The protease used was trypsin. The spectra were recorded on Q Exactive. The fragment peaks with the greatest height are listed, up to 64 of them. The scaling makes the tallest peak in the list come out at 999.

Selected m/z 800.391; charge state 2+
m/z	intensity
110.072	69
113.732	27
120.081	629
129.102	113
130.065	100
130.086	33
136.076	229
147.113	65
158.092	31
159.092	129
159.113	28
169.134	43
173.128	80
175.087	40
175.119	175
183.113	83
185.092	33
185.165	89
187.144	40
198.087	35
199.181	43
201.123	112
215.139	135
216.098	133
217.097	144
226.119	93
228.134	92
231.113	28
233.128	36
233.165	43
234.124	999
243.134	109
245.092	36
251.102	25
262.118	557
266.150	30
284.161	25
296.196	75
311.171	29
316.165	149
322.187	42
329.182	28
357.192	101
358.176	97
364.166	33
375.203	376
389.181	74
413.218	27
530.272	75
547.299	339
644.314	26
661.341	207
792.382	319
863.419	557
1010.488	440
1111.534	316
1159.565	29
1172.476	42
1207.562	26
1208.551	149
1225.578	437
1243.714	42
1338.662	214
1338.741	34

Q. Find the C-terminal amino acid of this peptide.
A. Arginine, written R.

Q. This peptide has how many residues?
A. 13 residues.

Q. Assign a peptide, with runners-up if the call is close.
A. {"NFLNTFAMNPQFR": 0.99}

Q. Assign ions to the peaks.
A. 120.08: immonium F, 158.09: y1-NH3, 175.12: y1, 198.09: NT-H2O internal, 216.10: NT internal, 226.12: PQ internal, 228.13: LN internal, 234.12: a2, 245.09: b2-NH3, 262.12: b2, 311.17: LNT-H2O internal, 322.19: y2, 329.18: LNT internal, 357.19: b3-H2O, 358.18: b3-NH3, 375.20: b3, 530.27: y4-NH3, 547.30: y4, 644.31: y5-NH3, 661.34: y5, 792.38: y6, 863.42: y7, 1010.49: y8, 1111.53: y9, 1207.56: y10-H2O, 1208.55: y10-NH3, 1225.58: y10, 1338.66: y11

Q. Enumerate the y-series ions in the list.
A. y1, y2, y4, y5, y6, y7, y8, y9, y10 and y11.

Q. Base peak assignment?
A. That's a2 at m/z 234.124, in other words the first 2 residues (NF), charge 1+, minus CO.

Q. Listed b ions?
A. b2 and b3.